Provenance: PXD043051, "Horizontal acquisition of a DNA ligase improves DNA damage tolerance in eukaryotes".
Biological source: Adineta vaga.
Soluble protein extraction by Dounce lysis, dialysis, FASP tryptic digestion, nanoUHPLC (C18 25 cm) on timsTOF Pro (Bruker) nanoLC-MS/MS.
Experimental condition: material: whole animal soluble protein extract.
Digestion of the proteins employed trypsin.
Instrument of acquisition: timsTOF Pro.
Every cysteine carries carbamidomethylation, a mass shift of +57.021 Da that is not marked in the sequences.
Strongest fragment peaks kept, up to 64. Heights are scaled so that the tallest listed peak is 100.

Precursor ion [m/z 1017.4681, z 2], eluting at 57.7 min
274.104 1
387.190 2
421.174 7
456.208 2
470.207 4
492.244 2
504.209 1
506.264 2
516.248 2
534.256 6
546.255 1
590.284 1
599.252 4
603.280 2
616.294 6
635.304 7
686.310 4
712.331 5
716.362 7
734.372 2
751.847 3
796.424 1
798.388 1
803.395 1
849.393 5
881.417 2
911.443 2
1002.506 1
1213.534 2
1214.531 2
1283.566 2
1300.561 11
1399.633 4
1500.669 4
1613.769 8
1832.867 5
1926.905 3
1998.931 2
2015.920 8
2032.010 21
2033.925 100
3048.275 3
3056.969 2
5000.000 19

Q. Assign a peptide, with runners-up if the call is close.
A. SDAFLTVSSNYHLECYK
Estimated probability: 99%
Other contenders: none in contention

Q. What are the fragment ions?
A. {"274.104": "b3", "421.174": "b4", "470.207": "y3", "506.264": "a5", "516.248": "b5-H2O", "534.256": "b5", "599.252": "y4", "635.304": "b6", "712.331": "y5", "716.362": "b7-H2O", "734.372": "b7", "798.388": "y13-H2O(2+)", "803.395": "b8-H2O", "849.393": "y6", "1213.534": "y9", "1214.531": "y9 isotope", "1300.561": "y10", "1399.633": "y11", "1500.669": "y12", "1613.769": "y13", "2033.925": "precursor"}